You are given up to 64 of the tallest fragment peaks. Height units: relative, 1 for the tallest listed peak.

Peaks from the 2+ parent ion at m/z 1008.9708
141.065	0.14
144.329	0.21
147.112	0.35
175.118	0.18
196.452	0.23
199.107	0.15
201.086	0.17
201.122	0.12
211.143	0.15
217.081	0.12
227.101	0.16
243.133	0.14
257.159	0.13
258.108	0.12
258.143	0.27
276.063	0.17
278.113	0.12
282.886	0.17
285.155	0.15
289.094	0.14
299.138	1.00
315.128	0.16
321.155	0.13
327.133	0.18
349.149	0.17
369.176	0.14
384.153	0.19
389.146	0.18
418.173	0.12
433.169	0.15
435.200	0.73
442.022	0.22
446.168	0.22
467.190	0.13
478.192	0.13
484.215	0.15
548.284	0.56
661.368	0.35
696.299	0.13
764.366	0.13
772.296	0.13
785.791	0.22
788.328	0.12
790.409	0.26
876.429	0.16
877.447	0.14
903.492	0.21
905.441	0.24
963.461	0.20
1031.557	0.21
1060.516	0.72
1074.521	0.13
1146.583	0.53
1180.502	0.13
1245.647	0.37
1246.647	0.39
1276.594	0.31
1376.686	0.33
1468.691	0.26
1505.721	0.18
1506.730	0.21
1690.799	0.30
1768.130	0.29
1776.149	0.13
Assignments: 147.11 [y1 +K] | 435.20 [y3 +C(cam)Q] | 548.28 [y4 +L] | 661.37 [y5 +L] | 790.41 [y6 +E] | 903.49 [y7 +I] | 1031.56 [y8 +Q] | 1146.58 [y9 +D] | 1245.65 [y10 +V] | 1376.69 [y11 +M] | 1505.72 [y12 +E] | 1690.80 [y15 +GGA] | 327.13 [b2 +YY] | 384.15 [b3 +G] | 772.30 [b7] | 257.16 [y2-H2O] | 258.14 [y2-NH3] | 418.17 [y3-NH3] | 299.14 [a2] | 201.09 [int(AE)] | 243.13 [int(IE)] | 258.11 [int(GAE)] | 278.11 [int(YGG)] | 289.09 [int(C(cam)Q)] | 315.13 [int(GGAE)] | 349.15 [int(YGGA)] | 389.15 [int(GAEM)] | 1246.65 [y10+i] | 1506.73 [y12+i]
Best match: YYGGAEMVDQIELLC(cam)QK (confidence 99%)
Calculated monoisotopic mass: 2015.9332 Da
Matched intensity: 56%
Backbone bonds with an ion: 13 of 16
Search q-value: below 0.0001
Protein: Serine hydroxymethyltransferase (SHMT2, A0A671XUY7)
Position in protein: 119-135
Organism: Sparus aurata
Measured neutral mass: 2015.927 Da
Residues the ladder does not order: G4-A5, C15-Q16

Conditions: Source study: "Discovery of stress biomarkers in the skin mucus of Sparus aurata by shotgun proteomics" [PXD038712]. Biological source: Sparus aurata. Sample conditions: material: skin mucus; treatment: hypoxia. Proteins were digested with trypsin. Acquisition was done on Q Exactive.